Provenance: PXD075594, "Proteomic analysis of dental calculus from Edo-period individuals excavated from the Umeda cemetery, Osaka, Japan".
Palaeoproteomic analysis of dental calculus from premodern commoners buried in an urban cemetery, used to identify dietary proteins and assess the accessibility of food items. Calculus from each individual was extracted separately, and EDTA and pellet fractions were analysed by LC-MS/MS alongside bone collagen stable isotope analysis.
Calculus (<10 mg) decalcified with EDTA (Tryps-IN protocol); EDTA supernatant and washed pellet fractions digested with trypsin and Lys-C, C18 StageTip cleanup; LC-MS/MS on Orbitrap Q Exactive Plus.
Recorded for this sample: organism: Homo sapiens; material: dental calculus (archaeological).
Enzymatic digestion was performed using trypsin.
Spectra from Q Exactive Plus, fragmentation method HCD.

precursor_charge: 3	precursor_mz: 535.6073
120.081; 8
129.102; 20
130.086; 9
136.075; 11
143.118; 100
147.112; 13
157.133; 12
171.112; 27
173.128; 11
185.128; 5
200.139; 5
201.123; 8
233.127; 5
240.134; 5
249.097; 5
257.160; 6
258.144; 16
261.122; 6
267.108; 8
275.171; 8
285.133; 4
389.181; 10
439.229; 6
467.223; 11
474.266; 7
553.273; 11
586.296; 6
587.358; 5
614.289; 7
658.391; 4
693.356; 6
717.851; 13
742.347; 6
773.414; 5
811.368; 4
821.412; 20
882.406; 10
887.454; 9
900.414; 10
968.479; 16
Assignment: AVSLEHFGASAPYQK (high, 99%)
Modifications: none
Formula: C73H109N19O22
Theoretical neutral mass: 1603.7995 Da
Error: +0.4 ppm
Neutral mass: 1603.800 Da
Assigned peaks: 120.08: Imm-F, 129.10: y1-H2O+, 130.09: y1-NH3+, 136.08: Imm-Y, 143.12: a2+, 147.11: y1+, 171.11: b2+, 173.13: SL-CO internal, 201.12: SL internal, 233.13: PY-CO internal, 240.13: b3-H2O+, 249.10: EH-H2O internal, 257.16: y2-H2O+, 258.14: b3+, 261.12: PY internal, 267.11: EH internal, 275.17: y2+, 285.13: HF internal, 389.18: PYQ internal, 467.22: SLEH internal, 553.27: y10++, 693.36: y6+, 717.85: y13++, 821.41: y8+, 968.48: y9+
Likely interfering peptide: ALNDALGIER [z=2] - 185.13: b2+, 474.27: y4+, 658.39: y6+, 773.41: y7+, 887.45: y8+